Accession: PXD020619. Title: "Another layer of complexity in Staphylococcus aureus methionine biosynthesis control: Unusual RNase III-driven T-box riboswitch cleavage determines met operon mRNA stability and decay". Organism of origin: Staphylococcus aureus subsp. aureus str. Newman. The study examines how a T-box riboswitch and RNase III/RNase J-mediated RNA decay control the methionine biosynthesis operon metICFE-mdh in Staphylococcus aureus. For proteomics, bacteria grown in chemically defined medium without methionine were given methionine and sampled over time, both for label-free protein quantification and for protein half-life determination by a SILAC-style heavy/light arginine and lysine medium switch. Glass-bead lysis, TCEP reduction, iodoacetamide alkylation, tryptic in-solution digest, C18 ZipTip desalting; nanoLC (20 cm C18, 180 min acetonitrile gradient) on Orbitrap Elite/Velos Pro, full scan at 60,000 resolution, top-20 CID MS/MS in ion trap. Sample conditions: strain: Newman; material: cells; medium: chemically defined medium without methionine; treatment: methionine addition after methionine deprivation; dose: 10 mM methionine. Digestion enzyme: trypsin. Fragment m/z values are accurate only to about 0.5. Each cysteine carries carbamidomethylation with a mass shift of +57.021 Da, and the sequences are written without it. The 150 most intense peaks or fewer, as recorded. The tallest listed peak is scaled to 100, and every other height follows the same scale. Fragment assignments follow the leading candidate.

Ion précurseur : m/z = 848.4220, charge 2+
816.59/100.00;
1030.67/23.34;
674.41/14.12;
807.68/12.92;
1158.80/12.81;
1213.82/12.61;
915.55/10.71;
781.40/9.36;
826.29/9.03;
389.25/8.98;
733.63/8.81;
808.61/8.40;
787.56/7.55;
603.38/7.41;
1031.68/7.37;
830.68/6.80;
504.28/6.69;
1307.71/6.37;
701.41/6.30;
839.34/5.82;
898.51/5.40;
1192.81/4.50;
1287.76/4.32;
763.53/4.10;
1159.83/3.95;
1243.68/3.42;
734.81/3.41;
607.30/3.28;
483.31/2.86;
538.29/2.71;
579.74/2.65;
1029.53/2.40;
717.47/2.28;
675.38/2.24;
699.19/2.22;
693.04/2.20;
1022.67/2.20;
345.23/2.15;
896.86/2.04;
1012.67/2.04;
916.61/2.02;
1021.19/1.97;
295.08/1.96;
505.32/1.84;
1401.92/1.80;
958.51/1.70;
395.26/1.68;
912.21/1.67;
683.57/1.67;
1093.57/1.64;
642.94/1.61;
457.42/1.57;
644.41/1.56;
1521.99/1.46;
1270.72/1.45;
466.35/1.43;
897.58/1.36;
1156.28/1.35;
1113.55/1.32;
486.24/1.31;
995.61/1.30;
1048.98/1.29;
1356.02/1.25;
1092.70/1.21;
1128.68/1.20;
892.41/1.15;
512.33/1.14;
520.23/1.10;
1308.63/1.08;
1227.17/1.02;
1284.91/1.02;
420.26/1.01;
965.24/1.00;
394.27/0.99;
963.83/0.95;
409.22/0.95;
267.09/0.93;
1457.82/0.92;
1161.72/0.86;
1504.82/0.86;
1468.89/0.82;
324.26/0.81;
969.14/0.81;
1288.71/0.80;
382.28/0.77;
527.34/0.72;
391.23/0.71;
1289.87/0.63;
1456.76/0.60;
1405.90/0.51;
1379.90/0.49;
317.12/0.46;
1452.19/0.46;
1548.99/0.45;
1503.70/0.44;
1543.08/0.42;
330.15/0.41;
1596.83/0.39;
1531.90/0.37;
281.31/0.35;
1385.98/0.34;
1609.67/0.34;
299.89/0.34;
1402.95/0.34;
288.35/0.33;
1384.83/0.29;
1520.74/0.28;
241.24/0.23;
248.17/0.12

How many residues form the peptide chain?
Number of residues: 14.

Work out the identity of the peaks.
1030.67 = y9; 674.41 = y6; 1158.80 = y10; 915.55 = y8; 781.40 = b6; 389.25 = y3; 787.56 = y7; 603.38 = y5; 1031.68 = y9 isotope; 504.28 = y4; 1307.71 = b11; 701.41 = y12^2; 898.51 = y8-NH3; 1192.81 = b10; 1287.76 = y11; 1159.83 = y10 isotope; 538.29 = b4; 675.38 = y6 isotope; 1022.67 = b8; 1012.67 = y9-H2O; 916.61 = y8 isotope; 505.32 = y4 isotope; 1308.63 = b11 isotope; 1288.71 = y11 isotope

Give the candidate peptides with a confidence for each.
M[Oxidation]FNEKDQLAVDTLR
Conf.: confident

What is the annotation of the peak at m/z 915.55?
m/z 915.55 is identified as y8, representing the last 8 residues (QLAVDTLR), charge 1+.

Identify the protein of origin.
Transketolase (tkt, P66962), residues 1 to 14.

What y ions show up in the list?
y3, y4, y5, y6, y7, y8, y9, y10, y11 and y12.